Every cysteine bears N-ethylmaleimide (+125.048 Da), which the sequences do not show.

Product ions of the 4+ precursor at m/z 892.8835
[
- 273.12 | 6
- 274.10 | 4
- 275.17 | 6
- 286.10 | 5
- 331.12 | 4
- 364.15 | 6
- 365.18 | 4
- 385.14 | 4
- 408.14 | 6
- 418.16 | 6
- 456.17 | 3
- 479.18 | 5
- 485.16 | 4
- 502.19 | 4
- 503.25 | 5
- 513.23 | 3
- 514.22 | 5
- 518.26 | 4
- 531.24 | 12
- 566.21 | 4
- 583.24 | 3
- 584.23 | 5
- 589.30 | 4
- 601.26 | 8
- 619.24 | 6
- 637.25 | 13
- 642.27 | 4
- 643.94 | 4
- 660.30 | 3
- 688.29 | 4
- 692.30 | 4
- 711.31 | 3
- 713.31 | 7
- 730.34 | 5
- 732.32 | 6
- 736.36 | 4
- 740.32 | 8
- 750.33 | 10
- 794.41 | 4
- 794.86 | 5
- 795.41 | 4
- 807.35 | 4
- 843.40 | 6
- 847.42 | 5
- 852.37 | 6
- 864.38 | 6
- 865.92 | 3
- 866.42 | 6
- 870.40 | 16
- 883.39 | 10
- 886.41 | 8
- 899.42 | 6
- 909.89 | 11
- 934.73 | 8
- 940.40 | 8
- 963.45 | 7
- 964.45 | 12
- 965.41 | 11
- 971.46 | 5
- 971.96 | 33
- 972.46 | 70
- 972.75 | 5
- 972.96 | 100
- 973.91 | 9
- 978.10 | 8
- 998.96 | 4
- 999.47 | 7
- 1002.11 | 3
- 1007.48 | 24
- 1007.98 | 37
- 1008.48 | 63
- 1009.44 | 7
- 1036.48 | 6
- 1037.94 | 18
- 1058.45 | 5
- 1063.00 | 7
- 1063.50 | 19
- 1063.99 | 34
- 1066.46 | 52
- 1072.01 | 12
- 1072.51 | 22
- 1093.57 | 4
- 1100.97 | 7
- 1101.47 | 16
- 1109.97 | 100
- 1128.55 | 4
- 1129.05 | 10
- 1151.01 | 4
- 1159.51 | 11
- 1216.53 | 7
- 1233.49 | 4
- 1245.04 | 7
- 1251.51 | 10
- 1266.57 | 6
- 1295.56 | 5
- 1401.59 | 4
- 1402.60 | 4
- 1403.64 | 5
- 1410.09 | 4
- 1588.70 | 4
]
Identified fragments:
m/z 275.17: y2 +QK
m/z 518.26: y4 +NE
m/z 589.30: y5 +A
m/z 736.36: y6 +F
m/z 899.42: y7 +Y
m/z 1036.48: y8 +H
m/z 1266.57: y10 +TE
m/z 1403.64: y11 +H
m/z 1588.70: y13 +NA
m/z 794.86: y13^2
m/z 852.37: y14^2 +D
m/z 909.89: y15^2 +D
m/z 1009.44: y17^2 +AQ
m/z 1037.94: y18^2 +G
m/z 692.30: y18^3
m/z 1066.46: y19^2 +G
m/z 711.31: y19^3
m/z 1109.97: y20^2 +S
m/z 740.32: y20^3
m/z 1159.51: y21^2 +V
m/z 1216.53: y22^2 +N
m/z 1245.04: y23^2 +G
m/z 1295.56: y24^2 +T
m/z 1410.09: y27^2 +GGD
m/z 940.40: y27^3
m/z 978.10: y28^3 +L
m/z 364.15: b3 +AYE
m/z 479.18: b4 +D
m/z 566.21: b5 +S
m/z 637.25: b6 +A
m/z 750.33: b7 +L
m/z 807.35: b8 +G
m/z 864.38: b9 +G
m/z 1251.51: b13
m/z 965.41: y16-17^2
m/z 1100.97: y20-18^2
m/z 1101.47: y20-17^2
m/z 1401.59: y27-17^2
m/z 619.24: b6-18
m/z 732.32: b7-18
m/z 1233.49: b13-18
m/z 273.12: internal-TGN
m/z 274.10: internal-DSA
m/z 331.12: internal-GGDT
m/z 408.14: internal-YED
Match: AYEDSALGGDTGNVSGGAQDDNAHTEHYFANEQK (prob. 0.99)
PTMs: none; Calculated mass: 3567.5047 Da; Intensity explained: 40%; Backbone bonds with an ion: 26 of 33; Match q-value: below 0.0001; Protein match: Reticulon-like protein (Rtnl1, E1JHT6); Protein positions: 26-59; Protein's organism: Drosophila melanogaster; Observed mass: 3567.505 Da; Residues whose order the peaks leave open: A1-E3, A18-Q19, N22-A23, T25-E26, N31-E32, Q33-K34

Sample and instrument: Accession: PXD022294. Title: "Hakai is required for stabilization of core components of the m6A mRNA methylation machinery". The specimen is from Drosophila melanogaster. Sample details: strain: S2R+; material: cells; genotype: control knockdown (lacZ dsRNA). For digestion, trypsin was used. Instrument: Q Exactive Plus (fragmentation by HCD).